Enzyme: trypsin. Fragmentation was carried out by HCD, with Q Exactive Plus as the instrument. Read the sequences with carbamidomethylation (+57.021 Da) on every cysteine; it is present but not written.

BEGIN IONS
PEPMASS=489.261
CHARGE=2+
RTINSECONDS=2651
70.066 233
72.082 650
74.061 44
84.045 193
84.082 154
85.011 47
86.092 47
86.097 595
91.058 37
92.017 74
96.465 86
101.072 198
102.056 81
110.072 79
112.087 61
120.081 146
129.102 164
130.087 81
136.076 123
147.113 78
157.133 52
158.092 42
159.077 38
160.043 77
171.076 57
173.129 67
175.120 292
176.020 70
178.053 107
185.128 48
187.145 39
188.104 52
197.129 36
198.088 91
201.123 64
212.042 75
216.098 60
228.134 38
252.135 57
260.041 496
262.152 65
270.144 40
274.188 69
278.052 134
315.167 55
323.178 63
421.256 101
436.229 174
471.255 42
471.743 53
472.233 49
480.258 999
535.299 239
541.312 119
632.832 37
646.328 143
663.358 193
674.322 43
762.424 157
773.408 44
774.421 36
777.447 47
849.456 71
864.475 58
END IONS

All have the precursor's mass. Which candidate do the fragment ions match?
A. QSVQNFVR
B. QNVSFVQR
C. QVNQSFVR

Option A. Matched b and y ion counts: 9 for A, 2 for B and 5 for C.

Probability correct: 99%
Labelled peaks:
parent-18^2+: 480.26
Imm-V: 72.08
y1: 175.12
y4: 535.30
a1: 101.07
Imm-Q-17: 84.05
y5: 663.36
y6: 762.42
Imm-F: 120.08
y5-17: 646.33
y3: 421.26
b2-18: 198.09
y7: 849.46
y2: 274.19
Imm-R-17: 112.09
b2: 216.10
b3: 315.17
a2: 188.10
y1-17: 158.09
int VQ: 228.13